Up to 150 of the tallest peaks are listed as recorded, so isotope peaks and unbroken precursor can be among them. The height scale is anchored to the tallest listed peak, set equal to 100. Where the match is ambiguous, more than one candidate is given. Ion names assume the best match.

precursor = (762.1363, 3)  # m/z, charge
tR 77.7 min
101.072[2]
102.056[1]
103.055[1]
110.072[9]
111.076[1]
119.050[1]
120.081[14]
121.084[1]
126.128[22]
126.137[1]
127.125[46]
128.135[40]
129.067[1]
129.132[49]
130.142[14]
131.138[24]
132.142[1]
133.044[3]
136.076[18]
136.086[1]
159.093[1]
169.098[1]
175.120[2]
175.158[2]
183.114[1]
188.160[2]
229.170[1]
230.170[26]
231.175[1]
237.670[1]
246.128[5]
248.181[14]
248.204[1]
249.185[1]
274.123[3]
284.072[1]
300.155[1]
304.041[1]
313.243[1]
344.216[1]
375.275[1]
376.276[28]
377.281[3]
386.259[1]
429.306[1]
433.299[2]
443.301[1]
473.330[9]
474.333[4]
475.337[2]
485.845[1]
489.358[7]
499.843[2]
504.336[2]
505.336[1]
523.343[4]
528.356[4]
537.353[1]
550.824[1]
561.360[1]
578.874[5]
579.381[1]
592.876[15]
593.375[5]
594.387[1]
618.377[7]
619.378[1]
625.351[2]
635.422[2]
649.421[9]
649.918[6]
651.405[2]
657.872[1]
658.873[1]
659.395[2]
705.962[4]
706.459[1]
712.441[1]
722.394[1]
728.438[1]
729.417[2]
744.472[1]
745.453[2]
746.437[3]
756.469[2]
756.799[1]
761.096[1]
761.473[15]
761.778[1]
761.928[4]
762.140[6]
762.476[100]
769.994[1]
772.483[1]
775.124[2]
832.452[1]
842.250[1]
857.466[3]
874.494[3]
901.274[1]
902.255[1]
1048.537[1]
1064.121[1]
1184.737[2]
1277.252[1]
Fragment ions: 129.132 [reporter], 127.125 [reporter], 128.135 [reporter], 376.276 [y1], 230.170 [cleaved tag], 131.138 [reporter], 126.128 [reporter], 592.876 [b7(2+)], 130.142 [reporter], 649.421 [b8(2+)], 618.377 [y4], 649.918 [b8(2+) isotope], 762.140 [parent(3+)], 593.375 [b7(2+) isotope], 528.356 [b6(2+)], 705.962 [b9(2+)], 874.494 [y6], 746.437 [y5], 377.281 [y1 isotope], 857.466 [y6-17], 729.417 [y5-17], 101.072 [imm Q], 504.336 [y2], 499.843 [b5(2+)], 756.469 [parent-17(3+)], 1184.737 [b7], 443.301 [b4(2+)], 769.994 [b10(2+)], 619.378 [y4 isotope], 102.056 [imm E], 132.142 [reporter isotope], 505.336 [y2 isotope], 561.360 [y3], 756.799 [parent-17(3+) isotope], 231.175 [cleaved tag isotope], 706.459 [b9(2+) isotope], 300.155 [internal LGE]
Call: (tmt)-K(tmt)LGQLGELIQQGGQK(tmt) [99%]
PTMs: a TMT 6/10/11-plex tag on the N-terminus, a TMT 6/10/11-plex tag on K1 and a TMT 6/10/11-plex tag on K15
Theoretical neutral mass: 2283.3883 Da
Mass error: -0.5 ppm
Matched intensity: 55%
Bond coverage: 11 of 14
Protein match: Cathelicidin antimicrobial peptide C-terminal domain-containing protein (CAMP, A0ABI8AQL2)
Protein positions: 165-179
Observed mass: 2283.387 Da

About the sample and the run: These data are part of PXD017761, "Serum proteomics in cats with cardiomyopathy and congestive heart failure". The material is from Felis catus. Conditions of this sample: material: serum. Enzyme: trypsin. Instrument: Q Exactive.